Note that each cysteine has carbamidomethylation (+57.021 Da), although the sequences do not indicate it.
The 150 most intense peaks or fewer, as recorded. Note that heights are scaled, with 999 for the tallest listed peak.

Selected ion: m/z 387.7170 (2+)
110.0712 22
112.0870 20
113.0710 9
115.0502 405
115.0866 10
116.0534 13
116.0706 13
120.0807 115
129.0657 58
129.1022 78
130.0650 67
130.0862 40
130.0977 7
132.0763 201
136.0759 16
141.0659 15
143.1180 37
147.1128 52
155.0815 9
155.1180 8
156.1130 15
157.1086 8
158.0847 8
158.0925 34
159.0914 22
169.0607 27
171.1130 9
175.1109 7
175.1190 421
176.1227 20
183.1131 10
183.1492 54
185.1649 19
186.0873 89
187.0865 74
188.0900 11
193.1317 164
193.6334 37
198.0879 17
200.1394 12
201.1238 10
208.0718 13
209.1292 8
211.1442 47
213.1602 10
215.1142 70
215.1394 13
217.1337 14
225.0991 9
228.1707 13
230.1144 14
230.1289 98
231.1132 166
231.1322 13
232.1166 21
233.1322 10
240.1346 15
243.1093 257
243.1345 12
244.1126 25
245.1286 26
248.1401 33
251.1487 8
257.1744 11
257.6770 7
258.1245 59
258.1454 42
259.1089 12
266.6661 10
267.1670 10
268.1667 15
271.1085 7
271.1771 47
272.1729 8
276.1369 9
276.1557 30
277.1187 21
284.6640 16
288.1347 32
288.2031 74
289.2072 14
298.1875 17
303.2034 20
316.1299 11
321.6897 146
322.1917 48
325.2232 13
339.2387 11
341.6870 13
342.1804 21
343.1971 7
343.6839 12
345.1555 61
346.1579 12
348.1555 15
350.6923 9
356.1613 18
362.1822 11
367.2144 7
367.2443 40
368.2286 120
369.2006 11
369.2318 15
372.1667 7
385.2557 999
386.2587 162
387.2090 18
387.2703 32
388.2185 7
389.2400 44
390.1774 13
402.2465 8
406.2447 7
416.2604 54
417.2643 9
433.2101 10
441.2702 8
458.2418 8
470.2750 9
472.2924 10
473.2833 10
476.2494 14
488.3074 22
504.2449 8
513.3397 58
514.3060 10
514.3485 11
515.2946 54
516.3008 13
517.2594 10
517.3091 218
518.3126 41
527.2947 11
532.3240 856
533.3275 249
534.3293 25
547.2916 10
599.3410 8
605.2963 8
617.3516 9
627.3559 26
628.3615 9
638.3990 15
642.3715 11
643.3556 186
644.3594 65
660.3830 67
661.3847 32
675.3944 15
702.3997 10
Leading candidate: GGQFPLR (prob. 0.98)
Calculated mass: 773.4184 Da
Precursor mass error: +1.3 ppm
Share of listed intensity explained: 61%
Backbone bonds with an ion: 5 of 6
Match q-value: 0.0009
Order not shown by the fragments: none
Labelled peaks: imm R-NH3 = 112.0870, b2 = 115.0502, b2 13C = 116.0534, imm F = 120.0807, y1-H2O = 157.1086, y1-NH3 = 158.0925, y1 = 175.1190, y1 13C = 176.1227, int(PL-CO) = 183.1492, int(GQ) = 186.0873, int(PL) = 211.1442, a3 = 215.1142, int(FP-CO) = 217.1337, b3-H2O = 225.0991, b3 = 243.1093, b3 13C = 244.1126, int(FP) = 245.1286, int(QF-CO) = 248.1401, y4^2 = 266.6661, y2-NH3 = 271.1771, int(QF) = 276.1369, y2 = 288.2031, y2 13C = 289.2072, y6-NH3^2 = 350.6923, a4 = 362.1822, y3-H2O = 367.2443, y3-NH3 = 368.2286, y3-NH3 13C = 369.2318, b4-H2O = 372.1667, y3 = 385.2557, y3 13C = 386.2587, b4 = 390.1774, y4-NH3 = 515.2946, y4-NH3 13C = 516.3008, y4 = 532.3240, y4 13C = 533.3275, y4 13C2 = 534.3293, y5-NH3 = 643.3556, y5-NH3 13C = 644.3594, y5 = 660.3830, y5 13C = 661.3847

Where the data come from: Sample origin: Dehalobacter restrictus. The protein sample was treated with trypsin for digestion. Fragmentation: HCD; instrument: Orbitrap Exploris 480.